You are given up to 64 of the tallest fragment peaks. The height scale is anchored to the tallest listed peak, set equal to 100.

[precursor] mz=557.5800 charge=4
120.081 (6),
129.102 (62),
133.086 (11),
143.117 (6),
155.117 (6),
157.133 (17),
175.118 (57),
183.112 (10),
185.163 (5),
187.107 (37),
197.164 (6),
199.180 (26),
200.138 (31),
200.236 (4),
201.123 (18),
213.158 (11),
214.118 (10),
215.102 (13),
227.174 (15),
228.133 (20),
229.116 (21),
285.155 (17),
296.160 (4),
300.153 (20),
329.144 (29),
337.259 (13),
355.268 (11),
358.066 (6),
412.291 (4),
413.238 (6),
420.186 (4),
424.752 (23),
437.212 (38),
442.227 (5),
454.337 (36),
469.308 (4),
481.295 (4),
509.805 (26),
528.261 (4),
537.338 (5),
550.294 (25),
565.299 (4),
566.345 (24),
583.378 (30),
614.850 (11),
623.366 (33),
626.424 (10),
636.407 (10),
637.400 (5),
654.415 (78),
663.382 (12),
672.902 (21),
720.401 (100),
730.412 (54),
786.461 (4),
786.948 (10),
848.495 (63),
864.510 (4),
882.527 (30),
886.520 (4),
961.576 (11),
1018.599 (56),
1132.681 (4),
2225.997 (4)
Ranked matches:
1) KLLVEALDVNIGIKGLIFDR with an M+1 precursor | 90%
Calculated mass: 2225.3147 Da
From protein: Gamma-butyrobetaine dioxygenase (BBOX1, O75936)
Residues: 52-71
Order not fixed by the main ion series: K1-L3, F18-D19
Marked peaks:
175.118  y1
437.212  y3
550.294  y4
663.382  y5
720.401  y6
848.495  y7
424.752  y7^2
961.576  y8
481.295  y8^2
1018.599  y9
509.805  y9^2
566.345  y10^2
623.366  y11^2
672.902  y12^2
730.412  y13^2
786.948  y14^2
355.268  b3
454.337  b4
583.378  b5
654.415  b6
882.527  b8
420.186  y3-NH3
614.850  y11-NH3^2
337.259  b3-H2O
636.407  b6-H2O
864.510  b8-H2O
626.424  a6
185.163  int. LV-CO
187.107  int. DV-CO
199.180  int. LL-CO
200.138  int. NI-CO
201.123  int. VE-CO
213.158  int. LV
214.118  int. VN
215.102  int. DV
227.174  int. LL
228.133  int. NI
229.116  int. VE
285.155  int. NIG
300.153  int. VEA
329.144  int. DVN
412.291  int. IGIK
413.238  int. LVEA
442.227  int. LDVN
120.081  immonium F

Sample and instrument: Sampled organism(s): Homo sapiens. Proteins were subjected to digestion with trypsin. MS2 fragmentation method: HCD.